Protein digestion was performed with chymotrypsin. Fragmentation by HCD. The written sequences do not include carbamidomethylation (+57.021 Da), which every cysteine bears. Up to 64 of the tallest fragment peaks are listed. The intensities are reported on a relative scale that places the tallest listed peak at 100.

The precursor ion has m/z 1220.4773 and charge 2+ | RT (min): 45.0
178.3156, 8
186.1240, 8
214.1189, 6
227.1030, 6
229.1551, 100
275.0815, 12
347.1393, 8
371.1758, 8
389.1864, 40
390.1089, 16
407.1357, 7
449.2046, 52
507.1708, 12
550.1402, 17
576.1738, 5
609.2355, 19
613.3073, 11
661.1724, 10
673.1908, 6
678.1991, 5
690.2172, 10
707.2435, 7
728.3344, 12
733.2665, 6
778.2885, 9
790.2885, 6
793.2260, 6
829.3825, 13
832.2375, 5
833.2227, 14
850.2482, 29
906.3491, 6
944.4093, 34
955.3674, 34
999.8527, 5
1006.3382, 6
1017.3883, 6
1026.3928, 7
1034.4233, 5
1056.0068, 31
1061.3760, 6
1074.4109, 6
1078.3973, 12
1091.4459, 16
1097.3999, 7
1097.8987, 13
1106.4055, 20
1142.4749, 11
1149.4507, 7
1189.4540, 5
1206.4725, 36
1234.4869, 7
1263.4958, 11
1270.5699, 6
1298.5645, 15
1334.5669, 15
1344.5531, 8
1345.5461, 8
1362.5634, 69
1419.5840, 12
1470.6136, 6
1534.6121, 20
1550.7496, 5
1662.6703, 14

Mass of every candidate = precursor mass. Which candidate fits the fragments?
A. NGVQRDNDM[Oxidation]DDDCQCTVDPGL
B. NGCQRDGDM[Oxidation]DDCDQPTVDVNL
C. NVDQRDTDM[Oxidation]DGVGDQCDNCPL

NVDQRDTDM[Oxidation]DGVGDQCDNCPL, candidate C.

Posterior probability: 99%
Ions assigned:
mz,ion
229.1551,y2
1362.5634,b12
389.1864,y3
1206.4725,b10
944.4093,b8
1534.6121,b14
1106.4055,b19^2+
550.1402,CDNC internal
390.1089,CDN internal
1091.4459,b9
1334.5669,a12
1298.5645,b12-64
1662.6703,b15
829.3825,b7
1097.8987,b19-17^2+
728.3344,b6
1419.5840,b13
1078.3973,y9
275.0815,NC internal
613.3073,b5
1263.4958,b11
1142.4749,b10-64
778.2885,y6
371.1758,y3-18
1345.5461,b12-17
186.1240,a2
1344.5531,b12-18
1097.3999,b19-18^2+
1234.4869,y11
1026.3928,b18^2+
1470.6136,b14-64
1074.4109,b9-17
906.3491,y7
1061.3760,y9-17
1017.3883,b18-18^2+
214.1189,b2
1189.4540,b10-17